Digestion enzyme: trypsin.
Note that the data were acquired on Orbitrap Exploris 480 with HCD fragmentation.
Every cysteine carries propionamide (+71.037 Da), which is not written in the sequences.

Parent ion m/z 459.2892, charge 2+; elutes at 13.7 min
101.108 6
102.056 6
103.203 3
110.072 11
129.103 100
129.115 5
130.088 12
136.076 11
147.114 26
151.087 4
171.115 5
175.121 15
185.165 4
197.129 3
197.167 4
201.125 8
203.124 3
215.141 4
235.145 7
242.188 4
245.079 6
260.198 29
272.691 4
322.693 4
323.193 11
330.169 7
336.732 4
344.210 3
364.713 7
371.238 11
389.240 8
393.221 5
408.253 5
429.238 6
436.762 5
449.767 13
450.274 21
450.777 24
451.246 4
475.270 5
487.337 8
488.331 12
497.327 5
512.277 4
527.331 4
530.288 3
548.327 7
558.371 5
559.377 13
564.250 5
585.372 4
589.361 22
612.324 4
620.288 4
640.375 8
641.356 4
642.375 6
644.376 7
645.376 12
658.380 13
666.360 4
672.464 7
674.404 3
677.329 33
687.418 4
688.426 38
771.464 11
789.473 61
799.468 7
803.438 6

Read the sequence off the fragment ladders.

A neutral mass of 916.564 Da follows from the precursor at m/z 459.2892 with charge 2+.

Take water plus a proton (19.018) as the start and read the y series from the C-terminus:
y1 147.114: +128.096 = K
y2 260.198: +113.084 = L/I
y3 389.240: +129.042 = E
y5 589.361: +200.121 = a gap that fits L/I + S, or T + V (order open)
y6 688.426: +99.065 = V
y7 789.473: +101.047 = T
Delta (MH+ - last y): 128.10 = K

b series | from N-terminus | start H+ (1.007):
b? 658.380: +657.373 = residues left unassigned
b? 771.464: +113.084 = L/I
Delta (MH+ - H2O - last b): 128.10 = K

These steps get as far as KTV<gap 200.121>ELK, leaving the gaps open. L = Leu or Ile.

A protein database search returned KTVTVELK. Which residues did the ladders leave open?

- TV: calculated 200.116, observed 200.121
Its calculated mass is 916.559 Da, and the precursor gives 916.564.

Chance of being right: 0.99
Fragment matches: a1+ = 101.108, Imm-E = 102.056, y1-H2O+ = 129.103, y1-NH3+ = 130.088, y1+ = 147.114, y2-H2O+ = 242.188, y2+ = 260.198, internal-TVE = 330.169, y3+ = 389.240, internal-VTVE = 429.238, parent-NH3++ = 450.777, y5+ = 589.361, b6-H2O+ = 640.375, b6-NH3+ = 641.356, b6+ = 658.380, y6+ = 688.426, b7+ = 771.464, y7+ = 789.473